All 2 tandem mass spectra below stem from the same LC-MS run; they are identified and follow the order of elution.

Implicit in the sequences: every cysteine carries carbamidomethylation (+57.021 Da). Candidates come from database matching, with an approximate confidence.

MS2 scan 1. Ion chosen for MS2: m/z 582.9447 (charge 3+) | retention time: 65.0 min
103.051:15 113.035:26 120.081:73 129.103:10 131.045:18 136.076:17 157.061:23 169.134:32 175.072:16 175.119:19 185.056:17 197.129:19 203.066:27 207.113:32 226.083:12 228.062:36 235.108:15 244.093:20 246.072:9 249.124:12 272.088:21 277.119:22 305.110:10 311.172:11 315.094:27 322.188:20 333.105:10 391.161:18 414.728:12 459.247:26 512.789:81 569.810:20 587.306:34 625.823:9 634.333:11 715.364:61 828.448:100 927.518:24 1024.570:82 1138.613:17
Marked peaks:
a1	103.051
imm. F	120.081
b1	131.045
internal PV-CO	169.134
internal DS-CO	175.072
y1	175.119
internal DS-H2O	185.056
internal PV	197.129
internal DS	203.066
internal SF-CO	207.113
internal EN-H2O	226.083
b2-H2O	228.062
internal SF	235.108
internal EN	244.093
b2	246.072
internal FE-CO	249.124
internal FE	277.119
a3	305.110
internal NPV	311.172
b3-H2O	315.094
y2	322.188
b3	333.105
internal FEN	391.161
y6++	414.728
y3	459.247
y8++	512.789
y9++	569.810
y4	587.306
y10-NH3++	625.823
y10++	634.333
y5	715.364
y6	828.448
y7	927.518
y8	1024.570
y9	1138.613
Rank 1: [+43.0058]-SDSFENPVLQQHFR
Confidence: high, 99%
Alternatives: none in contention

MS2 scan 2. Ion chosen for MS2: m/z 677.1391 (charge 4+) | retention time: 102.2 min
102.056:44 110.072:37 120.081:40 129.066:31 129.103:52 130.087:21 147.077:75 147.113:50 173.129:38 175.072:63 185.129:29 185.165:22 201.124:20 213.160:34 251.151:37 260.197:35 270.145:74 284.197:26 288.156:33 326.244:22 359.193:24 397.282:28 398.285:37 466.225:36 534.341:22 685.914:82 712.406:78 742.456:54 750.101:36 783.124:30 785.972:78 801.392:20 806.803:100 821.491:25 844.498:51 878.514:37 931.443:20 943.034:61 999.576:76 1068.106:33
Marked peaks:
imm. E	102.056
imm. H	110.072
y1-H2O	129.103
y1-NH3	130.087
a2	147.077
y1	147.113
internal SL-CO	173.129
b2	175.072
internal LA	185.129
internal VL-CO	185.165
internal SL	201.124
internal VL	213.160
internal LH	251.151
y2	260.197
b3-H2O	270.145
internal LAV	284.197
b3	288.156
b4	359.193
internal LAVL	397.282
y13++	685.914
y20+++	712.406
y14++	742.456
y21+++	750.101
y22+++	783.124
y15++	785.972
y23+++	806.803
b8	821.491
y24+++	844.498
y17++	878.514
y18++	943.034
y19++	999.576
y20++	1068.106
Rank 1: SSLAVLHLENASLSGRPLMLLATALK
Confidence: high, 99%
Alternatives: none in contention

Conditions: The analysed material came from Homo sapiens. Sample details: material: bladder tissue; method: LC-MS/MS, Q Exactive HF. Digestion of the proteins employed trypsin. The data were collected using HCD fragmentation.